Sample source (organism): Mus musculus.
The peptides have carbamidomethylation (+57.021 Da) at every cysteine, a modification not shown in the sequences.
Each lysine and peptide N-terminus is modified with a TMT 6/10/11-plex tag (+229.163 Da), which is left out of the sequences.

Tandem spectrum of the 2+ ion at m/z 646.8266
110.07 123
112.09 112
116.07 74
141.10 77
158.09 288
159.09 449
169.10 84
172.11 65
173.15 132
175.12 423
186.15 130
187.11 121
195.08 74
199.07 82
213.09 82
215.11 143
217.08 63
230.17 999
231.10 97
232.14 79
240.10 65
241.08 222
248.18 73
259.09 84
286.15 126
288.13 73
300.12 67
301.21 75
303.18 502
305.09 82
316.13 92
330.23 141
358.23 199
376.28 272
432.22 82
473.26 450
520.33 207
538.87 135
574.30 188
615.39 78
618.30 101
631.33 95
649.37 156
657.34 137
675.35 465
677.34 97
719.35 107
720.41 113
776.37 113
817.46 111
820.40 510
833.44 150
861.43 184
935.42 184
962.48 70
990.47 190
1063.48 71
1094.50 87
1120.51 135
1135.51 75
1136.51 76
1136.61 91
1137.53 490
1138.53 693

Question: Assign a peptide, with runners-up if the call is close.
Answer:
- QN[+0.9840]TTWQ[+0.9840]AGR 99%

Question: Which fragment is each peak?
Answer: 230.17 is cleaved tag, 820.40 is y7, 303.18 is y3, 675.35 is b4, 473.26 is b2, 159.09 is imm(W), 175.12 is y1, 158.09 is y1-NH3, 358.23 is b1, 990.47 is b6, 574.30 is b3, 935.42 is y8, 861.43 is b5, 833.44 is a5, 215.11 is y2-NH3, 330.23 is a1, 657.34 is b4-H2O, 286.15 is y3-NH3, 112.09 is imm(R-NH3), 719.35 is y6, 618.30 is y5, 316.13 is int(WQ[+0.9840]), 199.07 is int(N[+0.9840]T-H2O), 432.22 is y4, 232.14 is y2, 288.13 is int(TW), 962.48 is a6, 217.08 is int(N[+0.9840]T)

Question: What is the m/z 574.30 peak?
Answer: Peak at m/z 574.30, assigned b3: the first 3 residues (QNT), charge 1+.

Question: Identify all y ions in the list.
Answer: y1, y2, y3, y4, y5, y6, y7 and y8.